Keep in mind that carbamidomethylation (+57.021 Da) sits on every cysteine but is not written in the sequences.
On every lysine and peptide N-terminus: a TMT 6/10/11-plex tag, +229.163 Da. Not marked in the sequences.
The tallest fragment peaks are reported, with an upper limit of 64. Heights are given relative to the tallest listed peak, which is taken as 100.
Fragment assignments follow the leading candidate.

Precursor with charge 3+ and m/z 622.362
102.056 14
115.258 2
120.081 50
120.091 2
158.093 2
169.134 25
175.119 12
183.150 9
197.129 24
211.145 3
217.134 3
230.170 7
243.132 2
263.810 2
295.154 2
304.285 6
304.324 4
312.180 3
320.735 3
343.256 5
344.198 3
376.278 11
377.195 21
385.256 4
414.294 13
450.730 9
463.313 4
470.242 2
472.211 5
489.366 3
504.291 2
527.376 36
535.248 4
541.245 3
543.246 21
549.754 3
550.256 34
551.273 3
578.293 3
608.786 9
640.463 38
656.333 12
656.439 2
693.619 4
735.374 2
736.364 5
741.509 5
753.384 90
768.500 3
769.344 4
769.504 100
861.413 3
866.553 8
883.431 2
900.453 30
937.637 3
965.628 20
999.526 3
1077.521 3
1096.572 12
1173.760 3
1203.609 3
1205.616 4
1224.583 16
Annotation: 102.056 imm. E, 120.081 imm. F, 158.093 y1-NH3, 169.134 int PV-CO, 175.119 y1, 183.150 int PI-CO, 197.129 int PV, 211.145 int PI, 230.170 cleaved tag, 295.154 y2-NH3, 312.180 y2, 343.256 b1, 344.198 int PVF, 377.195 y6^2, 414.294 b2, 450.730 y7^2, 472.211 y3, 527.376 b3, 543.246 y4, 640.463 b4, 656.333 y5, 736.364 y6-NH3, 741.509 a5, 753.384 y6, 769.504 b5, 866.553 b6, 883.431 y7-NH3, 900.453 y7, 937.637 a7, 965.628 b7, 999.526 y8, 1096.572 y9
Putative peptide: LALLEPVFPIACHR 0.99
Chemical formula: C84[13C]4H142N21[15N]O20S; From protein: M-phase phosphoprotein 8 (Mphosph8, G3V8T1); Residues the ladder does not order: none

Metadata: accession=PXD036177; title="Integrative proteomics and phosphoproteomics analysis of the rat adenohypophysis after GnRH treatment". The sample material stems from Rattus norvegicus. The enzyme used for digestion was trypsin. Instrument used: Q Exactive HF. Fragmentation used: HCD.